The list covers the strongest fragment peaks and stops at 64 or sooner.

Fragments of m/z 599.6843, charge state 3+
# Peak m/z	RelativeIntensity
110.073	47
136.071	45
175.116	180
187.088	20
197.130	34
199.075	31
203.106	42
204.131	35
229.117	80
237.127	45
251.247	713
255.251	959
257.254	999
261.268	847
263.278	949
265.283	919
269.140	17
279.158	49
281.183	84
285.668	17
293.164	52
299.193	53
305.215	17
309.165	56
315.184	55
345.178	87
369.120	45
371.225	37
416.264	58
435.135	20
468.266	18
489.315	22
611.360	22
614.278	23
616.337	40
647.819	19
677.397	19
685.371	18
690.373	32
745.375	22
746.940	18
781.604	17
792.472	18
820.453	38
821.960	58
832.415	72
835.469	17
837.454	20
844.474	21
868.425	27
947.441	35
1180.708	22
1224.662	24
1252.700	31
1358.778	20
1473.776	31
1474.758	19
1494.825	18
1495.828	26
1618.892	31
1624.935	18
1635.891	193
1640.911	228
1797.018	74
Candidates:
1) (tmtpro)-LK(tmtpro)DSEAELQR: 90%
Formula: C65[13C]14H135N17[15N]4O25; Calculated monoisotopic mass: 1796.0289 Da; Precursor error: +1.2 ppm; Intensity explained: 7%; Bond coverage: 7 of 9; Stretches of unproven order: A6-E7, L8-Q9
Peak annotations: y1 = 175.116 | whole tag = 305.215 | y3 = 416.264 | y5 = 616.337 | y9++ = 690.373 | y6 = 745.375 | y7 = 832.415 | y8 = 947.441 | prec = 1797.018

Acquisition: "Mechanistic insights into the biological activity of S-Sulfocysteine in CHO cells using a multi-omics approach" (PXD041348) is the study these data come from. The material is from Cricetulus griseus. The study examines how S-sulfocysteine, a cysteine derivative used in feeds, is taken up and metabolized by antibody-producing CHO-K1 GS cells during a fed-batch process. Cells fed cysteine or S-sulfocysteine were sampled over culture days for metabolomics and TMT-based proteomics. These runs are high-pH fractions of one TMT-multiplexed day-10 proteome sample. Sample conditions: run type: fraction series; strain: CHO-K1 GS; material: cells; extract: tryptic peptides, high pH reversed-phase fraction; fraction: fraction 2. Protease: trypsin. The mass spectrometer used for acquisition was timsTOF Pro.